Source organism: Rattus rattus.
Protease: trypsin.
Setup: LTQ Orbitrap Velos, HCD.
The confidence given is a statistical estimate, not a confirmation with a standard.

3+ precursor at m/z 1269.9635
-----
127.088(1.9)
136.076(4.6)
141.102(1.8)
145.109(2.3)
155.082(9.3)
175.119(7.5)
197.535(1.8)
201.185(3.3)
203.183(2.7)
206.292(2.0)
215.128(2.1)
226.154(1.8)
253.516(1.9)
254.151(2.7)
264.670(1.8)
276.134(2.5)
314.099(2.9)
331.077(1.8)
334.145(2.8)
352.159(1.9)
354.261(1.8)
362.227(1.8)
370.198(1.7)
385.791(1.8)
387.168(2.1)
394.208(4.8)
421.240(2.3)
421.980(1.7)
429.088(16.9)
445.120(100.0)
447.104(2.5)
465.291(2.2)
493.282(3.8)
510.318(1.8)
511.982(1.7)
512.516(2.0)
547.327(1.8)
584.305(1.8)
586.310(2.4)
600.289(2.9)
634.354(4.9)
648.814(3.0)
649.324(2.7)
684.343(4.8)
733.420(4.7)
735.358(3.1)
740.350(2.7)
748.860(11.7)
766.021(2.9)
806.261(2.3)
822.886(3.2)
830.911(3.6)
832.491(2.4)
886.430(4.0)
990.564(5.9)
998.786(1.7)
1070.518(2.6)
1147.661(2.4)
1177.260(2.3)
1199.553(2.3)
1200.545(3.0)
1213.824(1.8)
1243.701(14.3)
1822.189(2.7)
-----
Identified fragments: y1 +R 175.119, y5 547.327, y6 +S 634.354, y7 +V 733.420, y8 +V 832.491, y10 +GT 990.564, y13 +PGV 1243.701, b2 +[iTRAQ8plex]-TS 493.282, b6 1070.518, b7 +E 1199.553, b7++ 600.289, b8++ +P 648.814, b9++ +A 684.343, b10++ +E 748.860, b12++ +FQ 886.430, b10-NH3++ 740.350, a2 465.291, int. VPG 254.151, Imm-Y 136.076, b8++ 13C 649.324, b7 13C 1200.545
ID: [iTRAQ8plex]-TSYREEEPAEFQIDDTYSVPGVGTVVSGTTLR
Posterior probability: 90%
Mods: an iTRAQ 8-plex tag on the N-terminus; Formula: C159[13C]7H259N42[15N]O59; Intensity explained: 30%; Cleavages seen: 14 of 31; Residues whose order the peaks leave open: T1-S2, Y3-E6, F11-Q12, I13-V19, P20-V22, G23-T24, G28-L31